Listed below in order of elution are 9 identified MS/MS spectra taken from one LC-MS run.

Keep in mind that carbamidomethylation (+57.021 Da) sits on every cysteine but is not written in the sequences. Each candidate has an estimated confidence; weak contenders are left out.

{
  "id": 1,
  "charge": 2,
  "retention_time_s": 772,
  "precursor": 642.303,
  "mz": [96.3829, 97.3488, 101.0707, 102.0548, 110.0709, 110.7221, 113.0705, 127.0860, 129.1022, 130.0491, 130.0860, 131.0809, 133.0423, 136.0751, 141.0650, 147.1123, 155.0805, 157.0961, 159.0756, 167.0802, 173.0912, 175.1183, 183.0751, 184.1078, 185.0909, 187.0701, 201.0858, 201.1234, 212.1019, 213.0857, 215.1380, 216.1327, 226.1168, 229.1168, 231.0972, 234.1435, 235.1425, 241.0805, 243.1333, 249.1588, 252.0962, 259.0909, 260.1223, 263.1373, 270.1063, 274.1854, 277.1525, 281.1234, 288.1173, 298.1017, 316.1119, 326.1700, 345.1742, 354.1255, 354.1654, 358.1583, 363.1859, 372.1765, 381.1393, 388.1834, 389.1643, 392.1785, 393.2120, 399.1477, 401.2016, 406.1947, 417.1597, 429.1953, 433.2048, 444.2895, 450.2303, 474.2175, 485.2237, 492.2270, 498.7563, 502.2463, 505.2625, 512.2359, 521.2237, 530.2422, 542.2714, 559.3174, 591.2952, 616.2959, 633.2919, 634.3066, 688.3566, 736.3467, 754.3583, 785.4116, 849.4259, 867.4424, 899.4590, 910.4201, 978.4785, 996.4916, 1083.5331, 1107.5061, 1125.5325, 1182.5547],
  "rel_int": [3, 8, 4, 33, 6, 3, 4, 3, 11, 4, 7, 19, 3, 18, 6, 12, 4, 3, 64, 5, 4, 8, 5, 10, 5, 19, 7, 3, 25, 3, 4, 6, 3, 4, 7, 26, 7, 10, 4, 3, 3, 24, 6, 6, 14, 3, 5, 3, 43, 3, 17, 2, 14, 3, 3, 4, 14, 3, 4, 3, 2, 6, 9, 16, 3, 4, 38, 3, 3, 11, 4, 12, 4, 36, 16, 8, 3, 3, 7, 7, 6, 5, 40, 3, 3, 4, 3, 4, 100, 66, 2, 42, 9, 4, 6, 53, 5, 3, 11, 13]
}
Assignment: TGEEIYVEESK
Confidence: 99%
Chemical formula: C55H86N12O23
Theoretical neutral mass: 1282.5929 Da
Explained intensity: 74%
Cleavages seen: 10 of 10
Fragment matches: 754.3583 y6; 159.0756 b2; 996.4916 y8; 288.1173 b3; 867.4424 y7; 591.2952 y5; 417.1597 b4; 492.2270 y4; 102.0548 immonium E; 234.1435 y2; 259.0909 int(EE); 131.0809 a2; 187.0701 int(GE); 136.0751 immonium Y; 316.1119 int(GEE); 399.1477 b4-H2O; 363.1859 y3; 345.1742 y3-H2O; 270.1063 b3-H2O; 1182.5547 y10; 147.1123 y1; 474.2175 y4-H2O; 1125.5325 y9; 129.1022 y1-H2O; 241.0805 int(EE-H2O); 502.2463 a5; 530.2422 b5; 130.0860 y1-NH3; 231.0972 int(EE-CO); 521.2237 int(YVEE); 235.1425 int(YV-CO); 978.4785 y8-H2O; 392.1785 int(YVE); 263.1373 int(YV); 260.1223 a3; 141.0650 b2-H2O; 216.1327 y2-H2O; 277.1525 int(IY); 736.3467 y6-H2O; 406.1947 int(EIY); 215.1380 int(EI-CO); 358.1583 int(VEE); 243.1333 int(EI); 229.1168 int(VE); 512.2359 b5-H2O; 298.1017 int(GEE-H2O); 372.1765 int(EEI); 354.1654 int(EEI-H2O); 633.2919 prec-H2O^2+; 505.2625 int(EIYV); 388.1834 int(EIY-H2O); 249.1588 int(IY-CO); 201.1234 int(VE-CO); 1107.5061 y9-H2O; 429.1953 int(GEEI); 849.4259 y7-H2O; 389.1643 a4

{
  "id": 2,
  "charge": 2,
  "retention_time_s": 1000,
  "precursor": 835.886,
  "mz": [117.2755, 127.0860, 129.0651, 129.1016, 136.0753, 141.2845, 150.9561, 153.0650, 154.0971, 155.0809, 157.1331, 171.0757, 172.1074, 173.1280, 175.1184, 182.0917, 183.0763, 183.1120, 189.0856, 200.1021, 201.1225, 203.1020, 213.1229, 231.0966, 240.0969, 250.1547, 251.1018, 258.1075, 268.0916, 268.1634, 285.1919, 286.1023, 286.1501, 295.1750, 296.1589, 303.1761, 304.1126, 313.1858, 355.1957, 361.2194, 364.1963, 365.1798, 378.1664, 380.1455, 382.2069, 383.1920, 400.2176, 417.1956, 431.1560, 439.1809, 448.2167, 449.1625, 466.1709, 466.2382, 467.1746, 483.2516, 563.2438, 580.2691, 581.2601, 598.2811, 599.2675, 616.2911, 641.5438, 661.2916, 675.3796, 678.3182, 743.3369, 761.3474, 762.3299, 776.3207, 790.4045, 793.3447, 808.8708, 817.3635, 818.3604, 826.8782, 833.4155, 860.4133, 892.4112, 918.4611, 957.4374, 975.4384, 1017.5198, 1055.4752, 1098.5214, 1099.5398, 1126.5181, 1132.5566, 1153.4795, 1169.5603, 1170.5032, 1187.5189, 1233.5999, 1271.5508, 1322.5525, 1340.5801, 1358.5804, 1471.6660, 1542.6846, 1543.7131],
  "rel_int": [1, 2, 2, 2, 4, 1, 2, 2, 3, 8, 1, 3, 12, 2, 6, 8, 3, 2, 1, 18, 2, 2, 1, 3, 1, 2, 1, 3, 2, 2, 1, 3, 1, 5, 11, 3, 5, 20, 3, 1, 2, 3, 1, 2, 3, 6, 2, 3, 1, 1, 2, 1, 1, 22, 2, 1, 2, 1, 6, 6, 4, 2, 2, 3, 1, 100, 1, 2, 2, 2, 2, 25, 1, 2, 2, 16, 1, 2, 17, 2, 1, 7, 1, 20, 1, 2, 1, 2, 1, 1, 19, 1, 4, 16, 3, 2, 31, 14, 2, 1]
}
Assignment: QALSTDYVDPDYQR
Confidence: 99%
Chemical formula: C72H107N19O27
Theoretical neutral mass: 1669.7584 Da
Explained intensity: 83%
Cleavages seen: 12 of 13
Fragment matches: 678.3182 y5; 1358.5804 y11; 793.3447 y6; 466.2382 y3; 1055.4752 y8; 313.1858 b3; 1170.5032 y9; 200.1021 b2; 892.4112 y7; 1271.5508 y10; 826.8782 prec-H2O^2+; 1471.6660 y12; 172.1074 a2; 296.1589 b3-NH3; 182.0917 b2-H2O; 975.4384 b9-H2O; 175.1184 y1; 581.2601 y4; 598.2811 b6-H2O; 383.1920 b4-NH3; 295.1750 b3-H2O; 304.1126 int(STD); 136.0753 immonium Y; 599.2675 b6-NH3; 382.2069 b4-H2O; 661.2916 y5-NH3; 171.0757 int(ST-H2O); 286.1023 int(STD-H2O); 183.0763 b2-NH3; 417.1956 int(LSTD); 303.1761 y2; 201.1225 int(LS); 761.3474 b7-H2O; 776.3207 y6-NH3; 1340.5801 y11-H2O; 173.1280 int(LS-CO); 860.4133 b8-H2O; 183.1120 int(LS-H2O); 400.2176 b4; 380.1455 int(TDY); 467.1746 int(STDY); 762.3299 b7-NH3; 616.2911 b6; 189.0856 int(ST); 285.1919 a3; 1187.5189 b11-H2O; 378.1664 int(DYV); 1153.4795 y9-NH3; 286.1501 y2-NH3; 483.2516 b5-H2O

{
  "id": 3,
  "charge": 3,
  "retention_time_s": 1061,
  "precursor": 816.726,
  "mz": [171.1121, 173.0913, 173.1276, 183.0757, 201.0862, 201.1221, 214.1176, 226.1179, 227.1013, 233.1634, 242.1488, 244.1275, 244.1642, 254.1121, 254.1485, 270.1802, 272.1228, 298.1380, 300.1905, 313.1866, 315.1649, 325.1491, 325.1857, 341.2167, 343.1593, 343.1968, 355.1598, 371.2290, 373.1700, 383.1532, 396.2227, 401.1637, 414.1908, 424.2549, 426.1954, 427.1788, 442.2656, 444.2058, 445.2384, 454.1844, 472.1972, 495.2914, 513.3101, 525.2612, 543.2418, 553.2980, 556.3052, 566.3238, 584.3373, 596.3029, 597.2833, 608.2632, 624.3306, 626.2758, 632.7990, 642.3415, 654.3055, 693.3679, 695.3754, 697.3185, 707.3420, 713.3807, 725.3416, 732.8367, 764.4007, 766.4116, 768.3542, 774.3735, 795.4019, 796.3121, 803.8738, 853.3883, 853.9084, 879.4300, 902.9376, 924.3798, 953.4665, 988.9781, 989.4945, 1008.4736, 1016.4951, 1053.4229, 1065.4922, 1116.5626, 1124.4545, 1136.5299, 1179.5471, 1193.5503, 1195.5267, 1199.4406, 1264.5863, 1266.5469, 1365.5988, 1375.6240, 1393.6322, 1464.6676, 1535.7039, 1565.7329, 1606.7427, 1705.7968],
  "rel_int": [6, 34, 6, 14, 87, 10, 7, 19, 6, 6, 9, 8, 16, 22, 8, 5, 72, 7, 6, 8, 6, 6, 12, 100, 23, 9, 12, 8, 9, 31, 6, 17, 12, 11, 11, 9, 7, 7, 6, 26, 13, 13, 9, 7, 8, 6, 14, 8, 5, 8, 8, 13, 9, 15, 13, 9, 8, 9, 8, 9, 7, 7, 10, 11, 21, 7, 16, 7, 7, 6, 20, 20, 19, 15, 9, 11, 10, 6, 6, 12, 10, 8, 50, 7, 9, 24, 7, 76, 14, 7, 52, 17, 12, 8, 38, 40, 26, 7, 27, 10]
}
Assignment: EAAEAATVVAAAEAGAGEDAHSQPPK
Confidence: 99%
Chemical formula: C102H162N30O40
Theoretical neutral mass: 2447.1565 Da
Explained intensity: 71%
Cleavages seen: 22 of 25
Fragment matches: 341.2167 y3; 201.0862 b2; 1193.5503 y12; 272.1228 b3; 1264.5863 y13; 1065.4922 y10; 1464.6676 y15; 1393.6322 y14; 173.0913 a2; 383.1532 b4-H2O; 1606.7427 y17; 1535.7039 y16; 1136.5299 y11; 343.1593 int(AAEA); 254.1121 b3-H2O; 764.4007 y7; 803.8738 y17^2+; 226.1179 int(QP); 401.1637 b4; 244.1642 y2; 768.3542 y16^2+; 626.2758 b7-H2O; 879.4300 y8; 183.0757 b2-H2O; 556.3052 y5; 632.7990 y13^2+; 472.1972 b5; 1008.4736 y9; 732.8367 y15^2+; 953.4665 y20^2+; 1705.7968 y18; 201.1221 int(TV); 725.3416 b8-H2O; 242.1488 int(VAA); 693.3679 y6; 343.1968 int(AATV); 902.9376 y19^2+; 697.3185 y14^2+; 373.1700 a4; 371.2290 int(ATVV); 313.1866 int(VAAA); 1375.6240 y14-H2O; 597.2833 y12^2+; 244.1275 a3; 543.2418 b6; 444.2058 a5; 214.1176 int(AAA); 171.1121 y3^2+; 300.1905 int(TVV); 173.1276 int(TV-CO); 988.9781 y21^2+; 270.1802 int(VVA)

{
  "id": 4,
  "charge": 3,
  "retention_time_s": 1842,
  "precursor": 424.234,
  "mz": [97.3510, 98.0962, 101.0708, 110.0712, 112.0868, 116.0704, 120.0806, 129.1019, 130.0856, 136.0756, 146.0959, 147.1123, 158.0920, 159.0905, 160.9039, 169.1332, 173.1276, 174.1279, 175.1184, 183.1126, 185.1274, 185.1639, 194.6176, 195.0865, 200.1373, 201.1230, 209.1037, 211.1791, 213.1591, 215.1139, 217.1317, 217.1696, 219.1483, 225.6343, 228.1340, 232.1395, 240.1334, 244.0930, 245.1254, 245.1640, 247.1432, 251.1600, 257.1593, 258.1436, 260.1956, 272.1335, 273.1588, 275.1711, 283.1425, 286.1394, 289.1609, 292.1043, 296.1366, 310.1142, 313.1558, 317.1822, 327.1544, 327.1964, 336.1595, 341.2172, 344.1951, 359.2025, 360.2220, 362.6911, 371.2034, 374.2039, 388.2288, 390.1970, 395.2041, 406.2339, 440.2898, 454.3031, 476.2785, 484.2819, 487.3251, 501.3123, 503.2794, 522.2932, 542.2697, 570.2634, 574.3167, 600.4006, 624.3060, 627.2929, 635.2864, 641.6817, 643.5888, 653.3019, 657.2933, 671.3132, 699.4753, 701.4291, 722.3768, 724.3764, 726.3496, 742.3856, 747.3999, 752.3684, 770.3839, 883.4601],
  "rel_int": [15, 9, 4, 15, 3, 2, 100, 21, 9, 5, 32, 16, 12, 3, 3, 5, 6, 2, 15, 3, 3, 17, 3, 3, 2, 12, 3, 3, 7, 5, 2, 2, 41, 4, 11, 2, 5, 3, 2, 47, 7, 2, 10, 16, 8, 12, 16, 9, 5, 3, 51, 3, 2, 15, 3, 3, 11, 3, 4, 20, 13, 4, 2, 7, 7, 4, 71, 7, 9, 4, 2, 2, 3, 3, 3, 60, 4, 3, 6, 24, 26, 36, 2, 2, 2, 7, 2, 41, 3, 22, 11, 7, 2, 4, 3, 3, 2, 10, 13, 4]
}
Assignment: HGDIFTVLVGGR
Confidence: 99%
Chemical formula: C57H91N17O16
Theoretical neutral mass: 1269.6830 Da
Explained intensity: 52%
Cleavages seen: 9 of 11
Fragment matches: 120.0806 immonium F; 388.2288 y4; 501.3123 y5; 289.1609 y3; 653.3019 b6-H2O; 570.2634 b5; 671.3132 b6; 185.1639 int(VL-CO); 310.1142 b3; 110.0712 immonium H; 175.1184 y1; 770.3839 b7; 201.1230 int(TV); 158.0920 y1-NH3; 272.1335 y3-NH3; 327.1544 b6-H2O^2+; 752.3684 b7-H2O; 213.1591 int(VL); 701.4291 y7; 371.2034 y4-NH3; 542.2697 a5; 173.1276 int(TV-CO); 215.1139 y2-NH3; 336.1595 b6^2+; 883.4601 b8; 112.0868 immonium R-NH3; 292.1043 b3-H2O; 183.1126 int(TV-H2O); 194.6176 y4^2+; 286.1394 int(GDI); 742.3856 a7; 484.2819 y5-NH3; 195.0865 b2; 232.1395 y2; 251.1600 y5^2+

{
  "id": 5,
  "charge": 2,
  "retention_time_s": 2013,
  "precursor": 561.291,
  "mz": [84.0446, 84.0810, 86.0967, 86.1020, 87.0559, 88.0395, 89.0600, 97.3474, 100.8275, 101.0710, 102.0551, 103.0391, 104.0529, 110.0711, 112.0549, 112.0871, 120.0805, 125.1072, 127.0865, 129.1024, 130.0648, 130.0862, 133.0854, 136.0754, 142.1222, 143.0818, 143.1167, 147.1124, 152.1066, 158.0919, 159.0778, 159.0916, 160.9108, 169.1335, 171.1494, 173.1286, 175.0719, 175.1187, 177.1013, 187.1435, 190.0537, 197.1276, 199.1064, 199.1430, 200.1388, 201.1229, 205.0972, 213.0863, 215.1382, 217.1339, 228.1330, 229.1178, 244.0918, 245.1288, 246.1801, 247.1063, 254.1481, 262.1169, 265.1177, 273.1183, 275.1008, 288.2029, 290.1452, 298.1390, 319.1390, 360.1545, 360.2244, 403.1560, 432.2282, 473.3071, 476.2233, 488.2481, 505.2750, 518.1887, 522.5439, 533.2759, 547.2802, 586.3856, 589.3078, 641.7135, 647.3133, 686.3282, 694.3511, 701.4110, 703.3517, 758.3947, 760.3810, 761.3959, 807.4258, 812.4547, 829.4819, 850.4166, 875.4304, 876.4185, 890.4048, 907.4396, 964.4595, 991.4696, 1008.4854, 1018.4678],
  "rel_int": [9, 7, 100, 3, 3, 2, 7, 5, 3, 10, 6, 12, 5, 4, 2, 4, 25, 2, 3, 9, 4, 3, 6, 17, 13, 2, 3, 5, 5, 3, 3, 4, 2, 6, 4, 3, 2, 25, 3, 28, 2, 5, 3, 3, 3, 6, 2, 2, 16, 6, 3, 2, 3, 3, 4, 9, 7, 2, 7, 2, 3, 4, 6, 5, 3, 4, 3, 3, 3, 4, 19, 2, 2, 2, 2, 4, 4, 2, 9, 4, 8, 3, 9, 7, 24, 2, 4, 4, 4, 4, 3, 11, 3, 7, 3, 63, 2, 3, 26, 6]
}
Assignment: LTGFNIWDR
Confidence: 99%
Chemical formula: C52H76N14O14
Theoretical neutral mass: 1120.5665 Da
Explained intensity: 57%
Cleavages seen: 8 of 8
Fragment matches: 86.0967 immonium L/I; 907.4396 y7; 187.1435 a2; 1008.4854 y8; 175.1187 y1; 120.0805 immonium F; 703.3517 y5; 476.2233 y3; 215.1382 b2; 850.4166 y6; 589.3078 y4; 254.1481 b3-H2O; 290.1452 y2; 197.1276 b2-H2O; 159.0916 immonium W; 533.2759 b5; 112.0871 immonium R-NH3; 158.0919 y1-NH3; 319.1390 int(GFN); 87.0559 immonium N; 228.1330 int(NI); 177.1013 int(GF-CO); 200.1388 int(NI-CO); 159.0778 int(TG); 890.4048 y7-NH3; 991.4696 y8-NH3; 686.3282 y5-NH3; 262.1169 int(FN); 205.0972 int(GF); 88.0395 immonium D; 505.2750 a5; 273.1183 y2-NH3

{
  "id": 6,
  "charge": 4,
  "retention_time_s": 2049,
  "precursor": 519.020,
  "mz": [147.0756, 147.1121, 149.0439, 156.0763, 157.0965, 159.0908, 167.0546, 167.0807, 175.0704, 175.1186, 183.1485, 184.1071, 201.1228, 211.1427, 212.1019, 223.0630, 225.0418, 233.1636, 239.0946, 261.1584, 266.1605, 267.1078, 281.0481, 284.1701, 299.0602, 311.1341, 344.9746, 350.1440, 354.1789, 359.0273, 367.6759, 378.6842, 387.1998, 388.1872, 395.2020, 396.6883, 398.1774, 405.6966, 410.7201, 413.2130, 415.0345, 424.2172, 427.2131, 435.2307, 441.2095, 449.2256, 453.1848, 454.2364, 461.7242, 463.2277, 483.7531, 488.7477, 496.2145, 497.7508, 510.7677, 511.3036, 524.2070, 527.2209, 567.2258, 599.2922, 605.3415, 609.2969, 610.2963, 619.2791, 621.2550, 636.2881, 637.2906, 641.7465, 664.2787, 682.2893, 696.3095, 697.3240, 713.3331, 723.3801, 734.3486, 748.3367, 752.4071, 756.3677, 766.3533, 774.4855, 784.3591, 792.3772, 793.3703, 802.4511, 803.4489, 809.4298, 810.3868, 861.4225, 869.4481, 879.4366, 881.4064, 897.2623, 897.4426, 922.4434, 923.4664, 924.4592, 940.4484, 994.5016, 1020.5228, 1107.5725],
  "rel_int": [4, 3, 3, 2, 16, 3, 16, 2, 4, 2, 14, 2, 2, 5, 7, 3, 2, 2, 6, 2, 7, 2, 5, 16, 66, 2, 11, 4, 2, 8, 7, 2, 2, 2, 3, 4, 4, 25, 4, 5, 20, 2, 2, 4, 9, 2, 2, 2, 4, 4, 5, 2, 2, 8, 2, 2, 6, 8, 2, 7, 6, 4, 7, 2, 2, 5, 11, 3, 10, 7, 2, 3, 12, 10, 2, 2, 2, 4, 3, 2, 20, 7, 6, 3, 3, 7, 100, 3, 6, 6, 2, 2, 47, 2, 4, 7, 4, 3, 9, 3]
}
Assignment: GVSSPDHIFLPIPNWEHK
Confidence: 99%
Chemical formula: C97H141N25O26
Theoretical neutral mass: 2072.0480 Da
Explained intensity: 40%
Cleavages seen: 10 of 17
Fragment matches: 810.3868 y6; 405.6966 y6^2+; 157.0965 b2; 284.1701 y2; 713.3331 y5; 723.3801 int(PDHIFL); 664.2787 int(PNWEH); 1020.5228 y8; 527.2209 int(PNWE); 266.1605 y2-H2O; 599.2922 y4; 792.3772 y6-H2O; 610.2963 int(PDHIF); 413.2130 y3; 350.1440 int(PDH); 940.4484 b9; 463.2277 int(PDHI); 398.1774 int(PNW); 461.7242 b9-H2O^2+; 923.4664 y7; 396.6883 y6-H2O^2+; 147.1121 y1; 395.2020 y3-H2O; 159.0908 immonium W; 388.1872 b8-H2O^2+; 696.3095 y5-NH3; 453.1848 int(WEH); 510.7677 y8^2+; 922.4434 b9-H2O; 567.2258 int(NWEH); 511.3036 int(HIFL)

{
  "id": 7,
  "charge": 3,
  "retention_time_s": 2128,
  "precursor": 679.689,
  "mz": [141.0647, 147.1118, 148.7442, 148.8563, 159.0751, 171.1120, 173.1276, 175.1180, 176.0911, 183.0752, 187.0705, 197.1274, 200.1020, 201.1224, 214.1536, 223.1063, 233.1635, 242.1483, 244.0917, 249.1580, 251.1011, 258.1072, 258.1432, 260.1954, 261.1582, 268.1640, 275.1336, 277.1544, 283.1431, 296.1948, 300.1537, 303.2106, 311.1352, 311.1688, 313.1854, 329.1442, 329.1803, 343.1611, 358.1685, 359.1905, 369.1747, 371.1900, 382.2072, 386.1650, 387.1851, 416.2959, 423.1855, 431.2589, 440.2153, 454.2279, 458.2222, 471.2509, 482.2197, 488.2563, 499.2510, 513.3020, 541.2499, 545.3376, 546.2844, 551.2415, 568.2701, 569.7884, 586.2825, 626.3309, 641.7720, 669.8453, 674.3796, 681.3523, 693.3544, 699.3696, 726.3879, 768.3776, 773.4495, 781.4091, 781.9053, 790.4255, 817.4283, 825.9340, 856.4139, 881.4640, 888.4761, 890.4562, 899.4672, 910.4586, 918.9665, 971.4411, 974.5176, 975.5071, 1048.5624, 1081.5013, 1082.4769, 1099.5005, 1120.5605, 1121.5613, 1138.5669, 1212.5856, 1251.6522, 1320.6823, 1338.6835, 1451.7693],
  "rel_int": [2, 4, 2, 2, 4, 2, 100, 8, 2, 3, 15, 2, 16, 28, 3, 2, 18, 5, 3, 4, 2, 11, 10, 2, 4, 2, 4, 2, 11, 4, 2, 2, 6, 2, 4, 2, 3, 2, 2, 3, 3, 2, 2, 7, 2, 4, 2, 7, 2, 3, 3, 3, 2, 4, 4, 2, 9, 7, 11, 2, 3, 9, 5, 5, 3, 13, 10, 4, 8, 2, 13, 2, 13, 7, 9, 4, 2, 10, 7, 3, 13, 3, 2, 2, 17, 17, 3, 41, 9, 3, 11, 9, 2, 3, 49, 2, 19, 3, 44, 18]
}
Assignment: SLGEAQLSLYSDVEELKR
Confidence: 99%
Chemical formula: C88H145N23O32
Theoretical neutral mass: 2036.0426 Da
Explained intensity: 75%
Cleavages seen: 16 of 17
Fragment matches: 173.1276 a2; 1138.5669 y9; 1338.6835 y11; 975.5071 y8; 201.1224 b2; 1251.6522 y10; 1451.7693 y12; 918.9665 y16^2+; 200.1020 int(AQ); 187.0705 int(GE); 888.4761 y7; 773.4495 y6; 669.8453 y11^2+; 726.3879 y12^2+; 258.1072 int(GEA); 258.1432 b3; 674.3796 y5; 825.9340 y14^2+; 781.9053 y13-NH3^2+; 569.7884 y9^2+; 175.1180 y1; 545.3376 y4; 781.4091 y13-H2O^2+; 386.1650 int(GEAQ); 311.1352 int(EAQ-H2O); 242.1483 int(QL); 586.2825 b6; 626.3309 y10^2+; 488.2563 y8^2+; 159.0751 int(GE-CO); 313.1854 int(AQL); 416.2959 y3; 681.3523 b7-H2O; 249.1580 int(LY-CO); 568.2701 b6-H2O; 214.1536 int(QL-CO); 890.4562 y15^2+; 881.4640 b9-H2O; 1320.6823 y11-H2O; 329.1803 y5-NH3^2+; 458.2222 b5; 359.1905 a4; 369.1747 b4-H2O; 1121.5613 y9-H2O isotope; 300.1537 int(LGE); 440.2153 b5-H2O; 387.1851 b4; 171.1120 int(LG); 910.4586 y16-NH3^2+; 303.2106 y2; 223.1063 int(YS-CO); 371.1900 int(LGEA); 1120.5605 y9-H2O; 699.3696 b7; 768.3776 b8-H2O; 329.1442 int(EAQ); 277.1544 int(LY); 251.1011 int(YS); 817.4283 y14-NH3^2+
Apparently also in the isolation window: FLQDYFDGNLK (2+), giving 147.1118 y1; 260.1954 y2; 261.1582 b2; 431.2589 y4; 546.2844 y5; 693.3544 y6; 856.4139 y7; 971.4411 y8; 1099.5005 y9; 1212.5856 y10

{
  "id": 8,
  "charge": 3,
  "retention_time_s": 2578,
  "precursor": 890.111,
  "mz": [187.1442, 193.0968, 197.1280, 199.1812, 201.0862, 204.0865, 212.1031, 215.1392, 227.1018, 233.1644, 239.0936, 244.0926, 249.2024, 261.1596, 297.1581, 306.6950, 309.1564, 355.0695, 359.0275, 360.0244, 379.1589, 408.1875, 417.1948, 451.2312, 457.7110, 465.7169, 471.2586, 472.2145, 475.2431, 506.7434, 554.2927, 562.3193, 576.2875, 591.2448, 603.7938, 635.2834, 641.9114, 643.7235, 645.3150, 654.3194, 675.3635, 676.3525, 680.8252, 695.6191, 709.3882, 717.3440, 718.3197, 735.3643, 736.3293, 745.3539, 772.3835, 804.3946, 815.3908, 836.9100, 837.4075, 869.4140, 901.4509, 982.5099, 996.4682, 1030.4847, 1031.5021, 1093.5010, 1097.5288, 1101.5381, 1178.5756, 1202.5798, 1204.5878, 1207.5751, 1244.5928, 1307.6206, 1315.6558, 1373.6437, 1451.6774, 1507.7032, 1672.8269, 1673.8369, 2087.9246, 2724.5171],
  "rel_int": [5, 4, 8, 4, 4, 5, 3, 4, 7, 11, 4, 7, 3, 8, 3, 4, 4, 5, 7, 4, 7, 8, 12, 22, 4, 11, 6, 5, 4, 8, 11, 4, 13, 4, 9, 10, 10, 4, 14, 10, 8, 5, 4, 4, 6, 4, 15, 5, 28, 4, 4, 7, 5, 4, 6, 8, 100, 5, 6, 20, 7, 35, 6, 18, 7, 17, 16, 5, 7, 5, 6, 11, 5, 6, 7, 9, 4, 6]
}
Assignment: FIPPNYYTPPYLTAEPEVTYHR
Confidence: 99%
Chemical formula: C128H178N28O35
Theoretical neutral mass: 2667.3009 Da
Explained intensity: 49%
Cleavages seen: 11 of 21
Fragment matches: 901.4509 y7; 736.3293 int(PPNYYT); 451.2312 y7^2+; 1030.4847 y8; 1101.5381 y9; 1202.5798 y10; 1204.5878 y20^2+; 576.2875 y4; 233.1644 a2; 635.2834 int(PPNYY); 1673.8369 y14 isotope; 261.1596 b2; 506.7434 y8-H2O^2+; 675.3635 y5; 804.3946 y6; 1672.8269 y14; 471.2586 int(PPYL); 1315.6558 y11; 996.4682 b8; 837.4075 y14^2+ isotope; 472.2145 int(PPNY); 309.1564 int(PPN); 836.9100 y14^2+; 475.2431 y3

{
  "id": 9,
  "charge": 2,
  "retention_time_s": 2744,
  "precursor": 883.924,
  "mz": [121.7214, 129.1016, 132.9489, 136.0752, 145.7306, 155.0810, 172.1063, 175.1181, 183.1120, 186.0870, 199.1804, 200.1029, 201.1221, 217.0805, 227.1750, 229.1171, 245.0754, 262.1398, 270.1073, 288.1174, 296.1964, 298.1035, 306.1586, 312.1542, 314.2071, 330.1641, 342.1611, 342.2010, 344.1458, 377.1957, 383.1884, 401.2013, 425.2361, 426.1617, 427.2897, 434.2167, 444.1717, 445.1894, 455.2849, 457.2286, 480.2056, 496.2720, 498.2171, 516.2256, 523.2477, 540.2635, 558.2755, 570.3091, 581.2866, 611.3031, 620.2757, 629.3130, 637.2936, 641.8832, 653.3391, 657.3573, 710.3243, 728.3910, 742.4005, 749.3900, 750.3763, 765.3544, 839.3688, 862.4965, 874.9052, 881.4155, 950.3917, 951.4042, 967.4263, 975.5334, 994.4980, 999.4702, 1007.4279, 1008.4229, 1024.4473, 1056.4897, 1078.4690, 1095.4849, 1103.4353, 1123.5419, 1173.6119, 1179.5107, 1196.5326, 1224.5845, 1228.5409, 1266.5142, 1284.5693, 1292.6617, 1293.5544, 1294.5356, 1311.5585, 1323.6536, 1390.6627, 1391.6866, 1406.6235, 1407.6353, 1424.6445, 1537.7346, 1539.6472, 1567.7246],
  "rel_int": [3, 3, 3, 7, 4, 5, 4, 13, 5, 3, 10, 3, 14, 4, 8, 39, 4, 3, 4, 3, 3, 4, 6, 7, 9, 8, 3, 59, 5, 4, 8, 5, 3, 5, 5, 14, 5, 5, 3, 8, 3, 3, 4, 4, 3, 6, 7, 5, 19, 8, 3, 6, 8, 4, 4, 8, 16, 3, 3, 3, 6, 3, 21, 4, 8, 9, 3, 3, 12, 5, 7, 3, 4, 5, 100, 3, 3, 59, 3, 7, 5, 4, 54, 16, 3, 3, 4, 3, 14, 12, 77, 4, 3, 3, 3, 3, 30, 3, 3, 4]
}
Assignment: LDILDTAGQEEFGAMR via the M+1 peak
Confidence: 90%
Chemical formula: C75H120N20O27S
Theoretical neutral mass: 1764.8352 Da
Explained intensity: 72%
Cleavages seen: 14 of 15
Fragment matches: 1024.4473 y9; 1311.5585 y12; 342.2010 b3; 1095.4849 y10; 1196.5326 y11; 229.1171 b2; 1424.6445 y13; 839.3688 y7; 581.2866 y5; 710.3243 y6; 434.2167 y4; 201.1221 a2; 1293.5544 y12-H2O; 175.1181 y1; 967.4263 y8; 1294.5356 y12-NH3; 199.1804 int(IL-CO); 314.2071 a3; 330.1641 int(LDT); 457.2286 int(DILD); 874.9052 prec-NH3^2+; 227.1750 int(IL); 312.1542 int(LDT-H2O); 306.1586 y2; 427.2897 a4; 401.2013 int(LDTA); 570.3091 b5; 1008.4229 y9-NH3 isotope; 444.1717 int(GQEE); 270.1073 int(DTA-H2O); 217.0805 int(DT); 1007.4279 y9-NH3; 377.1957 y3; 1179.5107 y11-NH3; 288.1174 int(DTA); 1537.7346 y14; 1407.6353 y13-H2O isotope; 455.2849 b4; 742.4005 b7; 1406.6235 y13-H2O; 186.0870 int(GQ); 950.3917 y8-NH3

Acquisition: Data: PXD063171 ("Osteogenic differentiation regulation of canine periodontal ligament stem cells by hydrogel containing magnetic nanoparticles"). Biological source: Canis lupus lupus. The study tests whether an injectable silk fibroin hydrogel containing magnetic nanohydroxyapatite and/or osteogenic growth peptide promotes osteogenic differentiation of canine periodontal ligament stem cells. Proteomics of cells cultured with the different hydrogel formulations was used to identify the signalling pathways involved. The sample: material: periodontal ligament stem cells. Peptides were generated by digestion with trypsin. Note that the instrument was Q Exactive.